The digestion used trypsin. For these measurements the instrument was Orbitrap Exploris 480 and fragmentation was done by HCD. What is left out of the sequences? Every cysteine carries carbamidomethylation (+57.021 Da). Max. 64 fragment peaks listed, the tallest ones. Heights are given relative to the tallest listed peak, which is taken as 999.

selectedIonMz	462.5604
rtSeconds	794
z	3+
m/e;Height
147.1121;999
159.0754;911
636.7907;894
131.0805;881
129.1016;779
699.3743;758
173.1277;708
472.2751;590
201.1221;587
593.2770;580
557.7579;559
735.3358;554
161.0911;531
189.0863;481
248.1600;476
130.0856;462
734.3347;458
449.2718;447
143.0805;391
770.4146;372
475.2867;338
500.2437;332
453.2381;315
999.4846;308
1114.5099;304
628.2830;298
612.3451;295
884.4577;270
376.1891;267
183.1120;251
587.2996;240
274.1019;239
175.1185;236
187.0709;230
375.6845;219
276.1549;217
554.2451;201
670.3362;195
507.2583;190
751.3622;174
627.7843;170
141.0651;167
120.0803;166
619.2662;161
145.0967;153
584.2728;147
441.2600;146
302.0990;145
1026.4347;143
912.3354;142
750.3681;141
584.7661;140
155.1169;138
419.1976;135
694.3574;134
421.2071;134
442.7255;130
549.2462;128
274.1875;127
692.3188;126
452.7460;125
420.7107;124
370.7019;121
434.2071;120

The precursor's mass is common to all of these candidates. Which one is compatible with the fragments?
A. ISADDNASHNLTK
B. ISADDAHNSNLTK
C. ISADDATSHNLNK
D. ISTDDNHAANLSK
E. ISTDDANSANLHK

A

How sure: 0.99
Peak annotations: 129.1016 [y1-H2O]; 130.0856 [y1-NH3]; 131.0805 [internal SA-CO]; 141.0651 [internal SA-H2O]; 147.1121 [y1]; 159.0754 [internal SA]; 173.1277 [a2]; 183.1120 [b2-H2O]; 187.0709 [internal AD]; 201.1221 [b2]; 248.1600 [y2]; 274.1019 [internal SAD]; 302.0990 [internal ADD]; 475.2867 [y4]; 500.2437 [y9²⁺]; 549.2462 [y10-NH3²⁺]; 557.7579 [y10²⁺]; 584.2728 [y11-H2O²⁺]; 584.7661 [y11-NH3²⁺]; 593.2770 [y11²⁺]; 612.3451 [y5]; 627.7843 [y12-H2O²⁺]; 628.2830 [y12-NH3²⁺]; 636.7907 [y12²⁺]; 699.3743 [y6]; 770.4146 [y7]; 884.4577 [y8]; 999.4846 [y9]; 1114.5099 [y10]